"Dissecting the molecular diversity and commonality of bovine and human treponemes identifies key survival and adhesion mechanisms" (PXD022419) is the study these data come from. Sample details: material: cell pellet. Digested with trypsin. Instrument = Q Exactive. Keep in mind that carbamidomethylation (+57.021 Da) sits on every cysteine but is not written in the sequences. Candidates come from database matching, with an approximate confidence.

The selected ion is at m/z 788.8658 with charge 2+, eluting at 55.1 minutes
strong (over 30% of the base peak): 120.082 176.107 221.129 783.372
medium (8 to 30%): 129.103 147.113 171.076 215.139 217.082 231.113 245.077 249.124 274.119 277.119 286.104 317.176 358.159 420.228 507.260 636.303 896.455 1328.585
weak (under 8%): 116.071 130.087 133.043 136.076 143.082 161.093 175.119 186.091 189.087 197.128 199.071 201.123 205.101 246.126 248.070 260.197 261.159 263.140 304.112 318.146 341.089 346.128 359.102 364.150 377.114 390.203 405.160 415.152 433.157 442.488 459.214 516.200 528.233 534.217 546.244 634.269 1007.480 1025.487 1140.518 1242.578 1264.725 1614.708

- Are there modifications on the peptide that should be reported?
  No reportable modification.

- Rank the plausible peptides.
  #1 FTSTDELFESCIK: almost certain

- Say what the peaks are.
  120.08 = Imm-F, 129.10 = y1-H2O, 130.09 = y1-NH3, 133.04 = Imm-C(cam), 147.11 = y1, 161.09 = internal-TS-CO, 171.08 = internal-TS-H2O, 189.09 = internal-TS, 199.07 = internal-TD-H2O, 217.08 = internal-TD, 221.13 = a2, 231.11 = b2-H2O, 245.08 = internal-DE, 248.07 = internal-SC, 249.12 = b2, 260.20 = y2, 261.16 = internal-LF, 277.12 = internal-FE, 286.10 = internal-STD-H2O, 304.11 = internal-STD, 318.15 = b3-H2O, 346.13 = internal-TDE, 358.16 = internal-DEL, 359.10 = internal-ESC-H2O, 364.15 = internal-FES, 377.11 = internal-ESC, 390.20 = internal-ELF, 405.16 = internal-TSTD, 420.23 = y3, 433.16 = internal-STDE, 507.26 = y4, 534.22 = b5-H2O, 636.30 = y5, 783.37 = y6, 896.46 = y7, 1007.48 = y8-H2O, 1140.52 = y9

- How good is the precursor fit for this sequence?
  The calculated m/z is 788.8636, so the error is +2.8 ppm.